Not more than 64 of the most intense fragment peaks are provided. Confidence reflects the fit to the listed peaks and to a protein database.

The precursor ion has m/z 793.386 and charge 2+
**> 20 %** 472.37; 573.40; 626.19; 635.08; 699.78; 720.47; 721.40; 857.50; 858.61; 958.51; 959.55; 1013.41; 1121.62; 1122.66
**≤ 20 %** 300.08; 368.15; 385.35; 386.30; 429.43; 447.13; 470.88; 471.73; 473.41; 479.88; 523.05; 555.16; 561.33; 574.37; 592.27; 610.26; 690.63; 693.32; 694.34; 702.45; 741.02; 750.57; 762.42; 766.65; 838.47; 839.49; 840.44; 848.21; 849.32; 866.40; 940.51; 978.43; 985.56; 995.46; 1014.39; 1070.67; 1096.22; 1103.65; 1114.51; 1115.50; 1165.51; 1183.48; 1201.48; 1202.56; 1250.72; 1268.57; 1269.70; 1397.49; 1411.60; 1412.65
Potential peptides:
1. STEFYTHFTSPIR (confidence 99%)
Molecular formula: C73H104N18O22
Monoisotopic mass: 1584.7573 Da
Protein: Ribonuclease R (rnr, O32231)
Precursor neutral mass: 1584.757 Da
Stretches of unproven order: S1-T2, P11-I12
Annotation: b3-H2O (300.08), y3 (385.35), y3+i (386.30), y7^2 (429.43), b4-H2O (447.13), y4 (472.37), y4+i (473.41), y8^2 (479.88), y9^2 (561.33), y5 (573.40), y5+i (574.37), b5-H2O (610.26), y10^2 (635.08), y11-H2O^2 (690.63), y11^2 (699.78), y6-H2O (702.45), y6 (720.47), y6+i (721.40), a7 (838.47), y7 (857.50), y7+i (858.61), b7 (866.40), y8-H2O (940.51), y8 (958.51), y8+i (959.55), a8 (985.56), b8-H2O (995.46), b8 (1013.41), b8+i (1014.39), y9-H2O (1103.65), b9 (1114.51), b9+i (1115.50), y9 (1121.62), y9+i (1122.66), b10-H2O (1183.48), b10 (1201.48), b10+i (1202.56), y10-H2O (1250.72), y10 (1268.57), y10+i (1269.70), b12 (1411.60), b12+i (1412.65)

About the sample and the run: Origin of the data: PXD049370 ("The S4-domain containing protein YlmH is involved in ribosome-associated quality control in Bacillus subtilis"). The sample was taken from Bacillus subtilis subsp. subtilis str. 168. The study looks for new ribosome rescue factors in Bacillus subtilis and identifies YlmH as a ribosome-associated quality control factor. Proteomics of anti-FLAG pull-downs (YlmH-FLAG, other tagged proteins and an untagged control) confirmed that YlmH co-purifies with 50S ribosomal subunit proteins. The sample: strain: 168; material: cells; medium: LB; extract: anti-FLAG affinity pull-down, in-gel tryptic digest. Proteins were digested with trypsin. Tandem mass spectra were obtained on Q Exactive Plus. Fragment masses are of low resolution, good to about 0.5 m/z.